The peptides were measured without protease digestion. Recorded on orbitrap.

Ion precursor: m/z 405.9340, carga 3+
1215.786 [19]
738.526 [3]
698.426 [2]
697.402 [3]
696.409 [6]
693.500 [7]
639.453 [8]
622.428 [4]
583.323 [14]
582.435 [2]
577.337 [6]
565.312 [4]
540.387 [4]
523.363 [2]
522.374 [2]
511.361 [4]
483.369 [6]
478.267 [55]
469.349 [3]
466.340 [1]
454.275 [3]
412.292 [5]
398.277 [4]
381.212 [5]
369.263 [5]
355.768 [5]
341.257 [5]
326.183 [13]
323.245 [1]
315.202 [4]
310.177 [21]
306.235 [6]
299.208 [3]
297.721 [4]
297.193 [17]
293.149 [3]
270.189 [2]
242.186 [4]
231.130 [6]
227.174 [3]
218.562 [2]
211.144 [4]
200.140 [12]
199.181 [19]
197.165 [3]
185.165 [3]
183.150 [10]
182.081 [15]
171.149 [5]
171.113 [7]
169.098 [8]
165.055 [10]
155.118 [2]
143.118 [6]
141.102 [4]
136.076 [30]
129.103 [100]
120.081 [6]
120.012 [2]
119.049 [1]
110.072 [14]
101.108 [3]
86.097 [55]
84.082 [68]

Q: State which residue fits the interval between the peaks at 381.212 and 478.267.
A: Gap: 97.055 | Match: proline (P) | Residue mass: 97.053

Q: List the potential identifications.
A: KVIKAVVPAKY [99%]

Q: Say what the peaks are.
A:
y1	182.081
y2	310.177
y3	381.212
y4	478.267
y5	577.337
b3	341.257
b4	469.349
b5	540.387
b6	639.453
b7	738.526
y2-NH3	293.149
b2-NH3	211.144
b3-H2O	323.245
b5-H2O	522.374
b5-NH3	523.363
b6-NH3	622.428
a1	101.108
precursor	1215.786
PAK internal	297.193
KAV internal	299.208
KAVV internal	398.277
VIKA internal	412.292
imm(K-NH3)	84.082
imm(L/I)	86.097
imm(Y)	136.076

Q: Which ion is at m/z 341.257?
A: At m/z 341.257 the ion is b3, which denotes the first 3 residues (KVI), charge 1+.

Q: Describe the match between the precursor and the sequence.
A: The calculated m/z is 405.9323, so the error is +4.2 ppm.